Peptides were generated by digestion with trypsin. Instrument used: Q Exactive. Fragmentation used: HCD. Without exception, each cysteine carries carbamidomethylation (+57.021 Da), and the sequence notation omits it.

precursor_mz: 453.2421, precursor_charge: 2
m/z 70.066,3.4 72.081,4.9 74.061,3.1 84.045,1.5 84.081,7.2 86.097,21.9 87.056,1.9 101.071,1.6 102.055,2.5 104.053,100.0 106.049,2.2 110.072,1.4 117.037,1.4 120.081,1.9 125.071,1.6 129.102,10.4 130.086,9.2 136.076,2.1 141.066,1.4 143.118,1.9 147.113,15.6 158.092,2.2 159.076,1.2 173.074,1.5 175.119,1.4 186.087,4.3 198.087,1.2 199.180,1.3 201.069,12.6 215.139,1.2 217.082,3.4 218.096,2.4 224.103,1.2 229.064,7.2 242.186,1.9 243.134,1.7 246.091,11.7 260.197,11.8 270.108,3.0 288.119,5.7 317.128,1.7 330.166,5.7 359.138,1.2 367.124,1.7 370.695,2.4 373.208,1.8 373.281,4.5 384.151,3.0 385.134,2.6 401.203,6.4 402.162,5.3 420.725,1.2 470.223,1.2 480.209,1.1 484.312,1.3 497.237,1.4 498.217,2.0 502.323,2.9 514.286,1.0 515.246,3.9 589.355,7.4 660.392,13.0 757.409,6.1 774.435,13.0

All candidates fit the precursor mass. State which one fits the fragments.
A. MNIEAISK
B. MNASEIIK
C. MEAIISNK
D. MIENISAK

Which one? B, MNASEIIK. Totals of matched b and y ions: 4 for A, 9 for B, 2 for C and 2 for D.

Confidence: secure, 99%
Annotated peaks: 147.11 = y1 +K, 260.20 = y2 +I, 373.28 = y3 +I, 502.32 = y4 +E, 589.36 = y5 +S, 660.39 = y6 +A, 774.44 = y7 +N, 246.09 = b2 +MN, 317.13 = b3 +A, 129.10 = y1-H2O, 130.09 = y1-NH3, 242.19 = y2-H2O, 484.31 = y4-H2O, 757.41 = y7-NH3, 229.06 = b2-NH3, 218.10 = a2, 141.07 = int AS-H2O, 158.09 = int NA-CO, 159.08 = int AS, 186.09 = int NA, 215.14 = int EI-CO, 217.08 = int SE, 243.13 = int EI, 270.11 = int ASE-H2O, 288.12 = int ASE, 330.17 = int SEI, 401.20 = int ASEI, 402.16 = int NASE, 84.05 = imm E-H2O, 84.08 = imm K-NH3, 86.10 = imm L/I, 87.06 = imm N, 102.06 = imm E, 104.05 = imm M